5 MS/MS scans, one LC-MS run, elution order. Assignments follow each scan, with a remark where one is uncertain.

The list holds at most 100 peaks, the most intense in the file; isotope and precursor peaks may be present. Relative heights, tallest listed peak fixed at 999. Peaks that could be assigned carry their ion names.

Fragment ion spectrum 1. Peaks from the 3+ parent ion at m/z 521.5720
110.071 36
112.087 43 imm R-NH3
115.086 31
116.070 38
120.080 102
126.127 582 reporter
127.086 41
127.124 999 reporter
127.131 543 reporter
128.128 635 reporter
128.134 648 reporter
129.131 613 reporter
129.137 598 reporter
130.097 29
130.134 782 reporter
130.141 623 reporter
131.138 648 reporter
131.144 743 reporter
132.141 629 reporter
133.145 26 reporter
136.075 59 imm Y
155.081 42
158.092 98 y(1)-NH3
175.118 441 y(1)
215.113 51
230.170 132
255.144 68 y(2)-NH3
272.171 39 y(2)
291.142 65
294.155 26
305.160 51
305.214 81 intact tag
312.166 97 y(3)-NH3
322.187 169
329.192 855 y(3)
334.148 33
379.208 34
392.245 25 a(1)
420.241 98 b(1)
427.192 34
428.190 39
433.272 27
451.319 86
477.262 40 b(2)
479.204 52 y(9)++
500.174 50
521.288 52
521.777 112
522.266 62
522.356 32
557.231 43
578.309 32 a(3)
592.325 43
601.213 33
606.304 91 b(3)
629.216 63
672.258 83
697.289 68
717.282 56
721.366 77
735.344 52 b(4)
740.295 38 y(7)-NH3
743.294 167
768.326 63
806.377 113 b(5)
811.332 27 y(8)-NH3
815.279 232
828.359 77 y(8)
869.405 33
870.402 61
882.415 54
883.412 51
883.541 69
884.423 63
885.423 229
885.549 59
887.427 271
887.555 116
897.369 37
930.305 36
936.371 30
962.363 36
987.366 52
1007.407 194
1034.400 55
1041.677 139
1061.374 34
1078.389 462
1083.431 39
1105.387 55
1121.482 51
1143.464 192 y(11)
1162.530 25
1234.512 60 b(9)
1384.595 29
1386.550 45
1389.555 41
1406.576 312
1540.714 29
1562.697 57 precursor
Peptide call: (+304.21)-DGEEAGAYDGPR with a sodium ion in place of a proton (+21.982 Da) (unlocalised)
Match probability: 90%
Next best: none close
Protein: Protein disulfide-isomerase A3 (Pdia3, P27773); Position in protein: 108-119

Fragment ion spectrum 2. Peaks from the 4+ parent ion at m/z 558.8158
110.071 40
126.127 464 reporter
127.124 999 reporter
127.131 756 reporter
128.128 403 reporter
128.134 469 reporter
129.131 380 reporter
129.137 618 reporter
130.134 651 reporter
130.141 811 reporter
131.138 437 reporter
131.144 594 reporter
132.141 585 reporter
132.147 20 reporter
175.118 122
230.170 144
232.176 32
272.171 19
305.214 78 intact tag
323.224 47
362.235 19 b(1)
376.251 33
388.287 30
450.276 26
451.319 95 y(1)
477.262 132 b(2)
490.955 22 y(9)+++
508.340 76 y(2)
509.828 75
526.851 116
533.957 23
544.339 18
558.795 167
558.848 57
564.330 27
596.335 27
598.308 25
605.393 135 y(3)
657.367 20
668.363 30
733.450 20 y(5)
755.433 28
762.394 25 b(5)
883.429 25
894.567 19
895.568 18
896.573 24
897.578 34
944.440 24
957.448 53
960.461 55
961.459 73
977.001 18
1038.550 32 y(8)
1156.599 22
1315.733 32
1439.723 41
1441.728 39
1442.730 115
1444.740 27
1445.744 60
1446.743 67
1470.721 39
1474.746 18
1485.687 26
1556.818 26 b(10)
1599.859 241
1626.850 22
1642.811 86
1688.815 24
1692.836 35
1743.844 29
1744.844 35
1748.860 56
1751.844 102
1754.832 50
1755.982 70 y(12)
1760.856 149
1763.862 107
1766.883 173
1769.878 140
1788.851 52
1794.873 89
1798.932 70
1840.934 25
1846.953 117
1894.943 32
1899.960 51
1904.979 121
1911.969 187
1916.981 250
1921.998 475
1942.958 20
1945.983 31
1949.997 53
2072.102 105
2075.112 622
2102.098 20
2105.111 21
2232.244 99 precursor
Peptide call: (+304.21)-GDVGEK(+304.21)GPEGAPGK(+304.21) plus a sodium ion in place of a proton (+21.982 Da), site not determined
Match probability: 40%
Next best: none close

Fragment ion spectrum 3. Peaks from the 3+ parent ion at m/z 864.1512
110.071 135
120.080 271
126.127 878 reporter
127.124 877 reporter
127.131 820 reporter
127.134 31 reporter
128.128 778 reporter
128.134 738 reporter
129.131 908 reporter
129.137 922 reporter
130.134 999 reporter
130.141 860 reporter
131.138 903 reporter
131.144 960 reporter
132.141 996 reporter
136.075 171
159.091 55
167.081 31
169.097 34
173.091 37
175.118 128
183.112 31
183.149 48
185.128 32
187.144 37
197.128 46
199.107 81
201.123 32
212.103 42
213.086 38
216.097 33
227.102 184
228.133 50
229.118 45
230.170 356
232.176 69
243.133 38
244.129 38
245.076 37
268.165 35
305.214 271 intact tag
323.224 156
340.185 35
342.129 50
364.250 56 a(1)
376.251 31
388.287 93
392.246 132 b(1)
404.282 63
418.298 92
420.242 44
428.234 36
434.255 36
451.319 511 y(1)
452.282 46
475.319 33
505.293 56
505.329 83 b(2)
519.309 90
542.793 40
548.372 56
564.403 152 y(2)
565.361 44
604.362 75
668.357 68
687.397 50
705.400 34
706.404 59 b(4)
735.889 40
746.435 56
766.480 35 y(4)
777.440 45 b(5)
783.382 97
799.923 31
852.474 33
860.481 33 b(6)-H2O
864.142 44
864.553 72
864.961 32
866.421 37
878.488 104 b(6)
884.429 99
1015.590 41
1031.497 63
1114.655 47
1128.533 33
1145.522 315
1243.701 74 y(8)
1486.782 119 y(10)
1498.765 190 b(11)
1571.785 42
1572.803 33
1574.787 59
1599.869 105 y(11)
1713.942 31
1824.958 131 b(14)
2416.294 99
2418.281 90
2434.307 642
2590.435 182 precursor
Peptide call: (+304.21)-SLSNATIINEEVLNAMLK(+304.21) with a sodium ion in place of a proton (+21.982 Da) (unlocalised)
Match probability: 90%
Next best: none close

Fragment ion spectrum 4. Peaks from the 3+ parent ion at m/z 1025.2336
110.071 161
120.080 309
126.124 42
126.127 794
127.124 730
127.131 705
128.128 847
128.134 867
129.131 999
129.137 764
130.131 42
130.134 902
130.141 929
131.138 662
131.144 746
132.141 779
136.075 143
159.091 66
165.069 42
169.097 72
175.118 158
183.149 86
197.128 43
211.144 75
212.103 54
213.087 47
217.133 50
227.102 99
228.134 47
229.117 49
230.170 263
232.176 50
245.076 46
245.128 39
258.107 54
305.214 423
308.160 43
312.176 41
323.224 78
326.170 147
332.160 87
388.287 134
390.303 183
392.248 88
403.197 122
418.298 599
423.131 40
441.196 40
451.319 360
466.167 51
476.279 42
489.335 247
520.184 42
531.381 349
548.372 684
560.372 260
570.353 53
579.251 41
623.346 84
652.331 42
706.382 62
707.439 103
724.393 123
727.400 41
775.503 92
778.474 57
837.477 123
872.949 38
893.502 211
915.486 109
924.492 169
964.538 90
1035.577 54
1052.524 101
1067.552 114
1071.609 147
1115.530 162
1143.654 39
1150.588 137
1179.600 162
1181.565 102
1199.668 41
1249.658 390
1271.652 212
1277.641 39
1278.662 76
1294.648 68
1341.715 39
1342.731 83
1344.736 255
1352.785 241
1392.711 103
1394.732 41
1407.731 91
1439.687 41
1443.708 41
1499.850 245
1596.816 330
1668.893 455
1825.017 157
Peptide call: none found

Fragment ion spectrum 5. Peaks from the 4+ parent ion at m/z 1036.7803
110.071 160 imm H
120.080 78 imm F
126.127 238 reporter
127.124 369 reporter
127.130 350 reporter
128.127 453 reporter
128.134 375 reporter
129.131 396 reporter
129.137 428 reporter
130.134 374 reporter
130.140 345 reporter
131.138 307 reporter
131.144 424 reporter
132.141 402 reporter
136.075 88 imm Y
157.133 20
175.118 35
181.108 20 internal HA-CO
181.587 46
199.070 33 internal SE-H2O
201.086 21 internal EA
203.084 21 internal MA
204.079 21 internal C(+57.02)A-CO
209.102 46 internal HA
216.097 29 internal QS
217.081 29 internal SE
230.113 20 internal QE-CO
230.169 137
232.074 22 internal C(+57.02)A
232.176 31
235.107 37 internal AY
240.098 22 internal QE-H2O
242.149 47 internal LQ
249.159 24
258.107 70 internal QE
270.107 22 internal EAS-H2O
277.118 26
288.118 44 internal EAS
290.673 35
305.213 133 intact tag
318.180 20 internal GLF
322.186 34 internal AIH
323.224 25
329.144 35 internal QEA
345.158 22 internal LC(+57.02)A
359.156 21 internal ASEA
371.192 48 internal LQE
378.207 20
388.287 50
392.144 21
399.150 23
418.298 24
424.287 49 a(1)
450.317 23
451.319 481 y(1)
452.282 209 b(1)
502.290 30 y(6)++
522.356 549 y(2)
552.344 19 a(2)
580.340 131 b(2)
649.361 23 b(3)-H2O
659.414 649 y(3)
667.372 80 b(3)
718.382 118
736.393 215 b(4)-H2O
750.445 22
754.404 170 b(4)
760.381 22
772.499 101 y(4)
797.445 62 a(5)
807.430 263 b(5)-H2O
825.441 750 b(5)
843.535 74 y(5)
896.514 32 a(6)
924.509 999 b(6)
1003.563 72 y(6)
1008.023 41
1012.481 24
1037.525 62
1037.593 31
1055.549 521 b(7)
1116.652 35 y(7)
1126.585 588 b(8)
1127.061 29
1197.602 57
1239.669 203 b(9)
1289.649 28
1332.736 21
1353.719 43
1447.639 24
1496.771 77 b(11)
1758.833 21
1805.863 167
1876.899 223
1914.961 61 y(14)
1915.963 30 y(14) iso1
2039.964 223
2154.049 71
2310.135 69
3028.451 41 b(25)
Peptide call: (+304.21)-FQSSAVMALQEASEAYLVGLFEDTNLC(+57.02)AIHAK(+304.21) and a sodium ion in place of a proton (+21.982 Da), position not fixed by the fragments
Match probability: 90%
Next best: none close

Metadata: The sample is from Mus musculus. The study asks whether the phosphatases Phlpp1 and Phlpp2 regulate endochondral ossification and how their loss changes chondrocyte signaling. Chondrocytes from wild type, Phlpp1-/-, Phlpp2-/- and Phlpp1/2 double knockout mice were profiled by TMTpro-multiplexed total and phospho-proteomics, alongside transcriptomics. Cleavage enzyme: trypsin. Mass spectrometer used: Orbitrap Fusion Lumos.